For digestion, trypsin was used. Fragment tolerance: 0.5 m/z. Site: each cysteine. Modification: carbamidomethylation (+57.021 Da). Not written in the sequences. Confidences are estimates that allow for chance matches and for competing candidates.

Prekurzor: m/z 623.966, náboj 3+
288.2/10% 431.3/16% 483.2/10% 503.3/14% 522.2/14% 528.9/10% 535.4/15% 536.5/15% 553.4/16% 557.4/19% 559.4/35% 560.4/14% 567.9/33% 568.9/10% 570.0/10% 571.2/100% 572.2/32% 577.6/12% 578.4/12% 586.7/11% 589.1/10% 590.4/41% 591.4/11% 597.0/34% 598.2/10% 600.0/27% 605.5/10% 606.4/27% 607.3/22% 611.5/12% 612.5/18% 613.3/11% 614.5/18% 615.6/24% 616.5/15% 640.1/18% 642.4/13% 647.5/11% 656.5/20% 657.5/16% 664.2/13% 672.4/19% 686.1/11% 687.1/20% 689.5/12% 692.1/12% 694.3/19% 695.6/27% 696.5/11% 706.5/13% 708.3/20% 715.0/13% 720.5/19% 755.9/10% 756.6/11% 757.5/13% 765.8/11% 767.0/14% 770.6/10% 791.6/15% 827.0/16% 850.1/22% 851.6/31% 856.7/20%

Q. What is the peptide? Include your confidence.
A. SAWEHITDEELQAAAAK
Estimated probability: 99%

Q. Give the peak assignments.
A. 431.3 [y5], 559.4 [y6 +Q], 672.4 [y7 +L], 856.7 [y15²⁺], 535.4 [b9²⁺], 600.0 [b10²⁺ +E], 656.5 [b11²⁺ +L], 720.5 [b12²⁺ +Q], 755.9 [b13²⁺ +A], 791.6 [b14²⁺ +A], 827.0 [b15²⁺ +A], 560.4 [y6 M+1]